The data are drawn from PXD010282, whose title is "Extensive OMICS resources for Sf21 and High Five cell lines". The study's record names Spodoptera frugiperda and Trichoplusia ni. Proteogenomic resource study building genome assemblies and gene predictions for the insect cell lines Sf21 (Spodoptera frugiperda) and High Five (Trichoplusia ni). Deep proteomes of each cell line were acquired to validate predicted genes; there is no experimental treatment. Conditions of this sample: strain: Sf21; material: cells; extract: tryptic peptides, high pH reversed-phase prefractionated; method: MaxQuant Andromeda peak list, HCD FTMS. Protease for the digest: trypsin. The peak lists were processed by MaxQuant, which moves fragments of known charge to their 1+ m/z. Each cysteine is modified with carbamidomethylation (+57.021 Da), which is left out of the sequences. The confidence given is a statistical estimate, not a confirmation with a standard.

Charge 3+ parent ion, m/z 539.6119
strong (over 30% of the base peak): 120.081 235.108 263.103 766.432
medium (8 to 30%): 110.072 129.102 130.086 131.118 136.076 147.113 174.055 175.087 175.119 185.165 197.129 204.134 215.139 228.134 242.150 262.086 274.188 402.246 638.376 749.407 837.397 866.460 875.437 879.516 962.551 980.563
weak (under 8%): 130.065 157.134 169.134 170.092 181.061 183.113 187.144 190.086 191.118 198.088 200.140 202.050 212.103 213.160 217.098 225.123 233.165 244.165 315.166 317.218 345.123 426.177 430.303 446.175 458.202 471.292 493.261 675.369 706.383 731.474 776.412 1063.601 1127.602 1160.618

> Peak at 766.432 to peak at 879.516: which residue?
The gap equals 113.084 and corresponds to leucine or isoleucine (L/I), which has a residue mass of 113.084.

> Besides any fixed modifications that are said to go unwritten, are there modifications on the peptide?
Yes. To be listed: oxidation on M5.

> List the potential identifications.
1. DFLNM[Oxidation]TIQVHQVR (confidence 99%)

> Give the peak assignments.
110.072 [imm H]; 120.081 [imm F]; 175.119 [y1]; 187.144 [internal-TI-28]; 197.129 [internal-TI-18]; 200.140 [internal-LN-28]; 215.139 [internal-TI]; 228.134 [internal-LN]; 235.108 [a2]; 242.150 [internal-IQ]; 262.086 [internal-NM[Oxidation]]; 263.103 [b2]; 274.188 [y2]; 402.246 [y3]; 638.376 [y5]; 749.407 [y6-17]; 766.432 [y6]; 879.516 [y7]; 962.551 [y8-18]; 980.563 [y8]; 1063.601 [y9-64]; 1127.602 [y9]

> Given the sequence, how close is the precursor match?
Expected m/z 539.6120; deviation -0.1 ppm.